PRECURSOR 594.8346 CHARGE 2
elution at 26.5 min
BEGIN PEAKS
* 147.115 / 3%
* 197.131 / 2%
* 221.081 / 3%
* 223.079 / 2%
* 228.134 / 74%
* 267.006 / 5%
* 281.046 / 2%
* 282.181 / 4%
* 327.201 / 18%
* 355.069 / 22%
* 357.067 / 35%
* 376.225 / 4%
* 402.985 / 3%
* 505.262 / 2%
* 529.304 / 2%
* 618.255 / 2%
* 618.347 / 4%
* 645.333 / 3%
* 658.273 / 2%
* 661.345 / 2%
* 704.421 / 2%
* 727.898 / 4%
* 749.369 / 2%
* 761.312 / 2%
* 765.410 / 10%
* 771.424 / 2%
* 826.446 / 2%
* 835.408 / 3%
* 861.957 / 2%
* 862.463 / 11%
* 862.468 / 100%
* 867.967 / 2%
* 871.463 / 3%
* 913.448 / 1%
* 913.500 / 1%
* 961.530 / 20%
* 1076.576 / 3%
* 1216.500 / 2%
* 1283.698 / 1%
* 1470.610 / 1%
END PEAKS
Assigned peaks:
y1	147.115
b2	228.134
b3	327.201
y4	376.225
y5	505.262
y6	618.347
y7	765.410
y8	862.468
y9	961.530
What it could be:
  LNVPFLEASAK | 99%
Molecular formula: C55H89N13O16
Intensity explained: 63%
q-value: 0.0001
Stretches of unproven order: L1-N2, A8-A10

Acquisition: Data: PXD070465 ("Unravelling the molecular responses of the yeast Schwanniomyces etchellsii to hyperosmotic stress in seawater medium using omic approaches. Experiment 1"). Conditions of this sample: organism: Schwanniomyces etchellsii; strain: CECT 11406; material: yeast cells. The peptides result from digestion with trypsin. Spectra were acquired on TripleTOF 6600+.